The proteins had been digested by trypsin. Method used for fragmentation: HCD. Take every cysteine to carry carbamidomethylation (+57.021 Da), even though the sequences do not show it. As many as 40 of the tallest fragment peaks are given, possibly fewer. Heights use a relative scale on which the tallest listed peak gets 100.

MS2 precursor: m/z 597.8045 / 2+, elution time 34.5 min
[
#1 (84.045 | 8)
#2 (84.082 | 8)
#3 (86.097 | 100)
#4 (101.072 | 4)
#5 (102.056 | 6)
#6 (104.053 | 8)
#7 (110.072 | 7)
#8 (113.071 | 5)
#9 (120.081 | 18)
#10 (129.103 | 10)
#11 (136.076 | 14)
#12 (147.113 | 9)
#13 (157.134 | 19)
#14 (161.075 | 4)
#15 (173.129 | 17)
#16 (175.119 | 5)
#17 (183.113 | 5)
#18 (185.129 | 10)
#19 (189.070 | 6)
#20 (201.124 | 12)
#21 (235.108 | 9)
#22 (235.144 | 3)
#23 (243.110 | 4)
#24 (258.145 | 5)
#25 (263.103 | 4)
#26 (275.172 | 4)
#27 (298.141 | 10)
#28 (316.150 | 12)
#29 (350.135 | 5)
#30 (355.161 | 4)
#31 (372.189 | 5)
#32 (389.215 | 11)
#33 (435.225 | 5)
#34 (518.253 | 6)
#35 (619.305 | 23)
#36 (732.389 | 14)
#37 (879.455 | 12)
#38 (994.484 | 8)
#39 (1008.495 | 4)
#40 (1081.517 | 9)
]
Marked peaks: 84.045 immonium E-H2O; 84.082 immonium K-NH3; 86.097 immonium L/I; 101.072 immonium Q; 102.056 immonium E; 120.081 immonium F; 129.103 y1-H2O+; 147.113 y1+; 173.129 a2+; 183.113 b2-H2O+; 201.124 b2+; 235.108 internal DF-CO; 243.110 internal NQ; 258.145 y2-NH3+; 263.103 internal DF; 275.172 y2+; 298.141 b3-H2O+; 316.150 b3+; 350.135 internal SDF; 372.189 y3-NH3+; 389.215 y3+; 518.253 y4+; 619.305 y5+; 732.389 y6+; 879.455 y7+; 994.484 y8+; 1081.517 y9+
Proposed peptide: LSDFLTENQK
Confidence: 0.99
Calculated monoisotopic mass: 1193.5928 Da; Error: +1.4 ppm; Precursor neutral mass: 1193.594 Da